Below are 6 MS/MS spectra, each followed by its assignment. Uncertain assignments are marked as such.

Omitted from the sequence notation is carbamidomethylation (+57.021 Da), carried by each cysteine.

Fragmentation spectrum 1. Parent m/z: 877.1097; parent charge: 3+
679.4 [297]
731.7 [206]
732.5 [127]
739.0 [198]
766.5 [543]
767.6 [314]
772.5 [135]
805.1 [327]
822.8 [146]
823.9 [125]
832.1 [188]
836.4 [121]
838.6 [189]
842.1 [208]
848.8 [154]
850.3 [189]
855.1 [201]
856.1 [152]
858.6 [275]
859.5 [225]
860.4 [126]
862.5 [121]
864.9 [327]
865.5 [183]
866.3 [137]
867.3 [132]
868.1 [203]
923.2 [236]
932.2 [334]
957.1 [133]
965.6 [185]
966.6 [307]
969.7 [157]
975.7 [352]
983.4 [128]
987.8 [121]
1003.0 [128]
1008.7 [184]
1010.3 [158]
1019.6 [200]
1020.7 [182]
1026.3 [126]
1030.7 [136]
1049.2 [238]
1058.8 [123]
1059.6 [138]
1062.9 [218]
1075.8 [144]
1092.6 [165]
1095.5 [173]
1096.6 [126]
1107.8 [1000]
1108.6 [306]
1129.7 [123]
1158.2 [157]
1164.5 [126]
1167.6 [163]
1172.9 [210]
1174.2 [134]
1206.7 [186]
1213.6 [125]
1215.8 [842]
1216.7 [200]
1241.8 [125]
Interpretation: YLADARPMVFQGLAETVSFEDLR at M+1
Certainty: 0.70
Lower-ranked matches: something unlisted (confidence 0.30)
Matched peaks:
- 679.4: y5
- 766.5: y6
- 832.1: b15(2+)
- 865.5: y7
- 932.2: b17(2+)
- 966.6: y8
- 975.7: b18(2+)
- 1049.2: b19(2+)
- 1095.5: y9
- 1096.6: y9 isotope

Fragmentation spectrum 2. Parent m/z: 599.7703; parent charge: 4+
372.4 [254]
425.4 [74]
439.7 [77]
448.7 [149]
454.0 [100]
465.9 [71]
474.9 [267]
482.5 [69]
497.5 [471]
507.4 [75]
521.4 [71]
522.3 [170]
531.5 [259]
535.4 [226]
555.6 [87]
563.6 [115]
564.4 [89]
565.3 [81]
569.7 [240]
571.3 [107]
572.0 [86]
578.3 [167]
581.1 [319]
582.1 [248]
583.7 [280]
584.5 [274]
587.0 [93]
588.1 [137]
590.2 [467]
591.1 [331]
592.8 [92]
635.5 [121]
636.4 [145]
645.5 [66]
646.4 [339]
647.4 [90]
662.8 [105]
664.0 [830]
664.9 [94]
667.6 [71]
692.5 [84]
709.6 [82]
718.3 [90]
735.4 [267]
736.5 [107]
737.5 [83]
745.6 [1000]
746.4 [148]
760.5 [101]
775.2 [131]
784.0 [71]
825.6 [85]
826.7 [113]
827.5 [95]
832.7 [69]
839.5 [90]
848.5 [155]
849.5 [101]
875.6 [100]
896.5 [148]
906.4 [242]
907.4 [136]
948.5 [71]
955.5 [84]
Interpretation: RYYYPYYGQESDAYGTDKR at M+1
Certainty: 0.70
Lower-ranked matches: something unlisted (confidence 0.30)
Matched peaks:
- 372.4: b5(2+)
- 497.5: y13(3+)
- 535.4: b7(2+)
- 571.3: y10(2+)
- 635.5: y11(2+)
- 646.4: b4
- 647.4: b4 isotope
- 664.0: y12(2+)
- 692.5: b10(2+)
- 745.6: y13(2+)
- 875.6: y15(2+)
- 906.4: b6
- 907.4: b6 isotope

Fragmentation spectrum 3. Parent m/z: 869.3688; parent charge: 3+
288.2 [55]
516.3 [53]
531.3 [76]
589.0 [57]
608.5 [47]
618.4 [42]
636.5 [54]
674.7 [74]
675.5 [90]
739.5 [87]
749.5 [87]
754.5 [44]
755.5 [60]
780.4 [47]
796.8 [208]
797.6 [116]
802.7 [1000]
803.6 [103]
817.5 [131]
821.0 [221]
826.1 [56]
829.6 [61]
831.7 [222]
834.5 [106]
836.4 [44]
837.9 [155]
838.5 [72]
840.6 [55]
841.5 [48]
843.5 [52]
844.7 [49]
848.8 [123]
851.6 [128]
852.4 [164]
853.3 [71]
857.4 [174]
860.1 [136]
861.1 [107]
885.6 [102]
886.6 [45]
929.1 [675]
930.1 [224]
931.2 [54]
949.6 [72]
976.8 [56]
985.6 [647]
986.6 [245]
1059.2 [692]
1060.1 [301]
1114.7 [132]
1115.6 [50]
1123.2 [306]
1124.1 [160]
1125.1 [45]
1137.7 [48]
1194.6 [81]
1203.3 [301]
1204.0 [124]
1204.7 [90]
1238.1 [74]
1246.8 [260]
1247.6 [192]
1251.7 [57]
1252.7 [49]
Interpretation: ISCQFLSEYEGDDGDENEVRDK at M+1
Certainty: 0.75
Lower-ranked matches: ISCQFLSEYEGDDGDEN(deam)EVRDK (confidence 0.05); something unlisted (confidence 0.20)
Matched peaks, assuming the first:
- 531.3: y9(2+)
- 618.4: b5-H2O
- 636.5: b5
- 674.7: y12(2+)
- 739.5: y13(2+)
- 749.5: b6
- 802.7: y20(3+)
- 821.0: y14(2+)
- 836.4: b7
- 885.6: y15(2+)
- 929.1: y16(2+)
- 985.6: y17(2+)
- 1059.2: y18(2+)
- 1123.2: y19(2+)
- 1203.3: y20(2+)
- 1246.8: y21(2+)

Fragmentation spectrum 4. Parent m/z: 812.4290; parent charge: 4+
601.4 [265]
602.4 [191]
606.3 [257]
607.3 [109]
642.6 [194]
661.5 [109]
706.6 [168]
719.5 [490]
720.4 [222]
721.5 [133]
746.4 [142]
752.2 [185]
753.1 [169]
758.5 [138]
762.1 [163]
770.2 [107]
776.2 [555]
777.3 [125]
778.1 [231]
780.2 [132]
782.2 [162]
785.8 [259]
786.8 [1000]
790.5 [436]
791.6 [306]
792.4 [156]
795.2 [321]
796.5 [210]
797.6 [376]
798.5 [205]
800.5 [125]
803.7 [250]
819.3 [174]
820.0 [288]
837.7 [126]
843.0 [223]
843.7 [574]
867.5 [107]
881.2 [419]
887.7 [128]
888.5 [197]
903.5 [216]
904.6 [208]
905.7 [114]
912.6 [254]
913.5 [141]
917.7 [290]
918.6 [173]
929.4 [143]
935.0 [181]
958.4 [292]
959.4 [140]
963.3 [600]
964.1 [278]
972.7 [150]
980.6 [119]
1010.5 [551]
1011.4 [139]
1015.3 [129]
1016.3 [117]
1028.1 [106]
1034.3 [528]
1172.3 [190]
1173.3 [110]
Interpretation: KAGAAIAAGCTVVLKPAEDTPYSALALCDLAK at M+1
Certainty: 0.99
Lower-ranked matches: none
Mods: only the fixed ones; Chemical formula: C142H237N37O45S2; Theoretical neutral mass: 3244.6836 Da; Explained intensity: 23%; Residues whose order the peaks leave open: K1-K15, P16-T20, P21-A24, L25-A26, C28-K32
Matched peaks:
- 606.3: y5
- 607.3: y5 isotope
- 642.6: b14(2+) or b20(3+)
- 706.6: b15(2+)
- 719.5: y6
- 720.4: y6 isotope
- 790.5: y7 or b17(2+)
- 881.2: b27(3+)
- 903.5: y8
- 912.6: b19(2+) or y26(3+)
- 963.3: b20(2+)
- 1172.3: b24(2+)

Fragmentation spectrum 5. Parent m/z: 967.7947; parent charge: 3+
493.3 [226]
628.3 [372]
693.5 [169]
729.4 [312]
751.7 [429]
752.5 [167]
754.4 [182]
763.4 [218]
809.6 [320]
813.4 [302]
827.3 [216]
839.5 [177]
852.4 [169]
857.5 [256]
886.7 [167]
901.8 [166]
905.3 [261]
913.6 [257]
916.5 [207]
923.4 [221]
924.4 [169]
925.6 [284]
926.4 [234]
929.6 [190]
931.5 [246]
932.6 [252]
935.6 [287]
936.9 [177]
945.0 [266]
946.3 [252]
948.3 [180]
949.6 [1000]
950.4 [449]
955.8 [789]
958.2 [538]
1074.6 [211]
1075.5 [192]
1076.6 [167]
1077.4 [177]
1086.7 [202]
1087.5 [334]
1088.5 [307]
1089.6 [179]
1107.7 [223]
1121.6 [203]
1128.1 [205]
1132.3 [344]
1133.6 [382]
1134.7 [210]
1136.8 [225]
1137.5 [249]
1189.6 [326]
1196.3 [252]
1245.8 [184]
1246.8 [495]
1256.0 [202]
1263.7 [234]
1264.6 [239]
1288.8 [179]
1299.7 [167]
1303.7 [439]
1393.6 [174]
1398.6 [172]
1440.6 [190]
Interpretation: NYLTEDTFEEGVVSQIM(ox)AQTPDIQR at M+1
Certainty: 0.75
Lower-ranked matches: something unlisted (confidence 0.25)
Matched peaks:
- 628.3: y5
- 729.4: y6
- 751.7: y13(2+)
- 839.5: y7-H2O
- 857.5: y7
- 913.6: b16(2+)
- 1086.7: b19(2+)
- 1128.1: b20-H2O(2+)
- 1256.0: y22(2+)
- 1393.6: y24(2+)
- 1398.6: b12

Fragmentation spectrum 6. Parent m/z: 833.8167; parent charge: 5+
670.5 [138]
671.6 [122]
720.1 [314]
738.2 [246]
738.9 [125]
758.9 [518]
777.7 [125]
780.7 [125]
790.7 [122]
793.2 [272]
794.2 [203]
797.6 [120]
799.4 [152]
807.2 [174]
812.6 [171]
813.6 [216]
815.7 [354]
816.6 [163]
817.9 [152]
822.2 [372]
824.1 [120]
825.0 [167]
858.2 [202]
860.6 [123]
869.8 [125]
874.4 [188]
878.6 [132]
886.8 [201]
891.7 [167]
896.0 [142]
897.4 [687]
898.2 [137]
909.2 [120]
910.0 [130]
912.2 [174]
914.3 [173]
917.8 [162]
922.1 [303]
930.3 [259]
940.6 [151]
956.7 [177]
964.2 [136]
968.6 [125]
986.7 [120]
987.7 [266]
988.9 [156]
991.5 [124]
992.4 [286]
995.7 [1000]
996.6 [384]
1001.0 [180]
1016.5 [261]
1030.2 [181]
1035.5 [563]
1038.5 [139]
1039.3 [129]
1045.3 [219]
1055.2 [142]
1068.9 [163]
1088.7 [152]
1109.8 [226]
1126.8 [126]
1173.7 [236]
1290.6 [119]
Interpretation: SIGPLVFVFTGSGNVSQGAQEVFQEFPHEYIEPESLPK at M+1
Certainty: 0.65
Lower-ranked matches: SIGPLVFVFTGSGN(deam)VSQGAQEVFQEFPHEYIEPESLPK (confidence 0.05); SIGPLVFVFTGSGNVSQGAQ(deam)EVFQEFPHEYIEPESLPK (confidence 0.05); something unlisted (confidence 0.25)
Matched peaks, assuming the first:
- 670.5: y6
- 720.1: y12(2+)
- 799.4: y7
- 813.6: b8
- 897.4: y23(3+)
- 910.0: b19(2+)
- 922.1: y15(2+)
- 995.7: y16(2+)
- 1035.5: y28(3+)
- 1038.5: b21(2+)
- 1173.7: y19(2+)

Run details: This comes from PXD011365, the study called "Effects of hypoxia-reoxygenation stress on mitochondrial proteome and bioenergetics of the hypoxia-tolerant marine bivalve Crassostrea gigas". The sample material stems from Magallana gigas. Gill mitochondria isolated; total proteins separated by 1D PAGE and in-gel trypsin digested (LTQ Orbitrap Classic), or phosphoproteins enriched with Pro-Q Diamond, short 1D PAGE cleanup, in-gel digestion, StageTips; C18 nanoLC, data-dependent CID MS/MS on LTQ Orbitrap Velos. Proteolysis: trypsin. Expect fragment mass errors of up to 0.5 m/z.